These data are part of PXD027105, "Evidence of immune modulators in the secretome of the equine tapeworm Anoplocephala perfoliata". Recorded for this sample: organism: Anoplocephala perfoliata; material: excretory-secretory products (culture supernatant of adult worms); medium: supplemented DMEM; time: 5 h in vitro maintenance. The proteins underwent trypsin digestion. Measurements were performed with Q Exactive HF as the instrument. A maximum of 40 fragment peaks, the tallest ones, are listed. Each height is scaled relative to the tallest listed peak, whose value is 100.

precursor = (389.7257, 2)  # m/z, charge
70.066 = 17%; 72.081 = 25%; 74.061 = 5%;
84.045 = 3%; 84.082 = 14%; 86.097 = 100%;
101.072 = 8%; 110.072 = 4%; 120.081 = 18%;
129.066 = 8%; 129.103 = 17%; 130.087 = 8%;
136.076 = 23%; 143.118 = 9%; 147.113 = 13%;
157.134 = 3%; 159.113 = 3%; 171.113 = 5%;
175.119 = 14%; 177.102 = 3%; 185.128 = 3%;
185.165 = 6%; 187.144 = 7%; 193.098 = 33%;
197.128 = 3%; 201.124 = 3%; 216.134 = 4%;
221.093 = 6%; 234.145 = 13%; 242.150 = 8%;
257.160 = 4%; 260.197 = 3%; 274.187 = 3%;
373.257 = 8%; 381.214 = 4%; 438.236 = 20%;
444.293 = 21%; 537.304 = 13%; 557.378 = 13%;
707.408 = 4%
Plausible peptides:
1. AGLVGFSK (99%)
Mods: none
Elemental formula: C36H59N9O10
Precursor mass error: -2.1 ppm
Explained intensity: 61%
Bond coverage: 7 of 7
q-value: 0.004
Assignments: {"y1": 147.113, "y2": 234.145, "y3": 381.214, "y4": 438.236, "y5": 537.304, "y7": 707.408, "b2": 129.066, "b3": 242.150, "y1-H2O": 129.103, "y1-NH3": 130.087, "y2-H2O": 216.134, "a2": 101.072, "internal-GL-CO": 143.118, "internal-GL": 171.113, "immonium V": 72.081, "immonium K-NH3": 84.082, "immonium L/I": 86.097, "immonium F": 120.081}